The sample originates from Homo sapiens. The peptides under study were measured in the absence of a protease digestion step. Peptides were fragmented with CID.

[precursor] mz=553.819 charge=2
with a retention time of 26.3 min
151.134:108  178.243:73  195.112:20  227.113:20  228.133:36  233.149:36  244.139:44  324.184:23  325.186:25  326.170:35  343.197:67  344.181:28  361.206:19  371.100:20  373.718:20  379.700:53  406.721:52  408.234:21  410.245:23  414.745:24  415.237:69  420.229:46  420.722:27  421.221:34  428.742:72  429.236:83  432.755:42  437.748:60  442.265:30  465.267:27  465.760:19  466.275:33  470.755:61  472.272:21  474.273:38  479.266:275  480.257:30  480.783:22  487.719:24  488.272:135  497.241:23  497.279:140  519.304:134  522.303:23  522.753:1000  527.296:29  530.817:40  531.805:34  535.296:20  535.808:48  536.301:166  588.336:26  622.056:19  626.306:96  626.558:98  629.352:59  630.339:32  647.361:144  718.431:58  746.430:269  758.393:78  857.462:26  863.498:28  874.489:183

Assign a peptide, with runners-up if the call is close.
SRFKQVQTL, confident, 99%

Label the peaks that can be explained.
233.149,y(2)
361.206,y(3)
588.336,y(5)
863.498,y(7)
244.139,b(2)
519.304,b(4)
647.361,b(5)
324.184,b(5)^2
746.430,b(6)
373.718,b(6)^2
874.489,b(7)
437.748,b(7)^2
488.272,b(8)^2
343.197,y(3)-H2O
344.181,y(3)-NH3
442.265,y(4)-H2O
227.113,b(2)-NH3
629.352,b(5)-H2O
630.339,b(5)-NH3
857.462,b(7)-NH3
428.742,b(7)-H2O^2
429.236,b(7)-NH3^2
479.266,b(8)-H2O^2
718.431,a(6)

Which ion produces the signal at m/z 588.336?
The identity of the m/z 588.336 peak is y(5): the last 5 residues (QVQTL), charge 1+.

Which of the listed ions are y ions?
y2, y3, y5 and y7.

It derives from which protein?
Protein TESPA1 (TESPA1, A2RU30), residues 219 to 227.

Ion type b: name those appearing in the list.
b2, b4, b5, b6, b7 and b8.